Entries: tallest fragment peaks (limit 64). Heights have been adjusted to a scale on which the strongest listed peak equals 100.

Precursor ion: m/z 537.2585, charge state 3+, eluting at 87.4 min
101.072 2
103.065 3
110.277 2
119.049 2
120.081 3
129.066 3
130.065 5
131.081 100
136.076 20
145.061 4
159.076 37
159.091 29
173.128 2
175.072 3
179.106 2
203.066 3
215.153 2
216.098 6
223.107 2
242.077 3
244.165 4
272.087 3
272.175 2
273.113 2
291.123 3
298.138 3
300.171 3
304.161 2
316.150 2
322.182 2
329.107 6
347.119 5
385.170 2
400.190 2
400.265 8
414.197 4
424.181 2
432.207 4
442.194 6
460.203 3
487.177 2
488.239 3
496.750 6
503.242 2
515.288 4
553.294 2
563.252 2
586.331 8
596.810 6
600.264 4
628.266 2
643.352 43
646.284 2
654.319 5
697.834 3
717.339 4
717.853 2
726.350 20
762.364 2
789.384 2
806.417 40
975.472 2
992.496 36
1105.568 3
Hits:
1. SAGSDSIWYGADRPK, high
Calculated mass: 1608.7532 Da
Mass error: +0.3 ppm
Explained intensity: 85%
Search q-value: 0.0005
Neutral mass: 1608.754 Da
Assignments:
131.081	a2
643.352	y6
806.417	y7
159.076	b2
992.496	y8
159.091	imm W
136.076	imm Y
726.350	y13++
400.265	y3
586.331	y5
496.750	y8++
596.810	y10++
216.098	b3
347.119	internal GSDS
654.319	y11++
515.288	y4
145.061	internal GS
717.339	y13-H2O++
244.165	y2
600.264	b7-H2O
129.066	internal AG
697.834	y12++
1105.568	y9
298.138	internal DSI-H2O
300.171	internal IW
488.239	y8-NH3++
203.066	internal SD
175.072	internal SD-CO
316.150	internal DSI
272.175	internal IW-CO
553.294	y9++
487.177	b6-H2O
789.384	y7-NH3
322.182	y6++
975.472	y8-NH3
101.072	internal AG-CO

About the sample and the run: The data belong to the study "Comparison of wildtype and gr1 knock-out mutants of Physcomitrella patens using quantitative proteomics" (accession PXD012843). Sample: Physcomitrium patens. Sample conditions: material: protonema; treatment: high light; time: 1 h; mixed genotypes: wild type background (plastid roGFP2 sensor line) and gr1 knockout. Enzyme used for proteolysis: trypsin. Fragmentation: HCD; instrument: Q Exactive.